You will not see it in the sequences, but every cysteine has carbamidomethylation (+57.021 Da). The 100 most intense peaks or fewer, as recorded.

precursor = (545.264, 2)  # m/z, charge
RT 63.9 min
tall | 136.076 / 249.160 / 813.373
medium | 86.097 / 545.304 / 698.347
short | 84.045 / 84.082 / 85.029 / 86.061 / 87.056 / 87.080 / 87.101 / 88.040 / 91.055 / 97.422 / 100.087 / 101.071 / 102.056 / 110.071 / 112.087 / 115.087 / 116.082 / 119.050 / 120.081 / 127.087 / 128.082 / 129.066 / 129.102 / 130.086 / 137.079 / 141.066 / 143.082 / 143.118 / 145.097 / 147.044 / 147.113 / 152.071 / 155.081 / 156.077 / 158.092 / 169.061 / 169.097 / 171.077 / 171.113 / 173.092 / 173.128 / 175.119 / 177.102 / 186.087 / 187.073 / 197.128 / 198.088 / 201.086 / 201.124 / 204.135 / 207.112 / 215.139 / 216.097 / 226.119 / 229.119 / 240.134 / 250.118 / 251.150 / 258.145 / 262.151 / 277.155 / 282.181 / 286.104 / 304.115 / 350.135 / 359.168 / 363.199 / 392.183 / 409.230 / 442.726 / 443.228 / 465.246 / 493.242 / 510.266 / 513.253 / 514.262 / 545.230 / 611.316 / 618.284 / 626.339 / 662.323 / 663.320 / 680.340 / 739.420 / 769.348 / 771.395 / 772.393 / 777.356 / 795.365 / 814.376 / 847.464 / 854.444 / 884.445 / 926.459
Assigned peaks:
- Imm-L/I, 86.097
- Imm-L/I isotope, 87.101
- Imm-D, 88.040
- Imm-R-NH3, 112.087
- Imm-F, 120.081
- Imm-Y, 136.076
- Imm-Y isotope, 137.079
- y1-NH3, 158.092
- y1, 175.119
- int. LD-CO, 201.124
- int. LD, 229.119
- a2, 249.160
- y2, 262.151
- b2, 277.155
- int. DST-H2O, 286.104
- int. DST, 304.115
- y3, 363.199
- b3, 392.183
- y4-NH3, 493.242
- y4, 510.266
- y5, 611.316
- y6-H2O, 680.340
- y6, 698.347
- y7-H2O, 795.365
- y7, 813.373
- y7 isotope, 814.376
- y8, 926.459
Suggested sequence: YLDSTFTSR [99%]
Monoisotopic mass: 1088.5138 Da | Backbone bonds with an ion: 8 of 8 | Neutral mass: 1088.513 Da | Order taken from the database: none

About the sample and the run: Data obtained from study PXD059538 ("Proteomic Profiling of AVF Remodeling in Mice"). The sample material stems from Mus musculus. The sample: material: inferior vena cava tissue; time: postoperative day 7. The protease here was trypsin. These spectra were measured on Q Exactive HF.